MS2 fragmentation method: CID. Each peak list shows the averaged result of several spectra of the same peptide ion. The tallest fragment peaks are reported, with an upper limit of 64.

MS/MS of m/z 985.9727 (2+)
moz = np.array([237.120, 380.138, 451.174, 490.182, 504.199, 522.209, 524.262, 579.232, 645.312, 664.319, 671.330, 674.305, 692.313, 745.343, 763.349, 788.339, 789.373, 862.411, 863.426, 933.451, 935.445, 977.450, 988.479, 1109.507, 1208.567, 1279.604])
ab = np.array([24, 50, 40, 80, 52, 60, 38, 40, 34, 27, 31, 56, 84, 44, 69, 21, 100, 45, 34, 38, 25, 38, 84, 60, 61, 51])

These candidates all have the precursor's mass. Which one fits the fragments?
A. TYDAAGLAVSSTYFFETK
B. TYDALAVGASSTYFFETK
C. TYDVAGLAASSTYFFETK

A, sequence TYDAAGLAVSSTYFFETK. The b and y ions that match come to 13 for A, 7 for B and 6 for C.

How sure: 99%
Fragment annotation:
ion	m/z
b7	692.313
b8	763.349
y10	1208.567
y9	1109.507
b5	522.209
b7-H2O	674.305
b5-H2O	504.199
y11	1279.604
b3	380.138
b9	862.411
b8-H2O	745.343
b6	579.232
b4	451.174
prec-NH3++	977.450
y4	524.262
b9 13C	863.426
y5	671.330
a7	664.319
y7	935.445
a2	237.120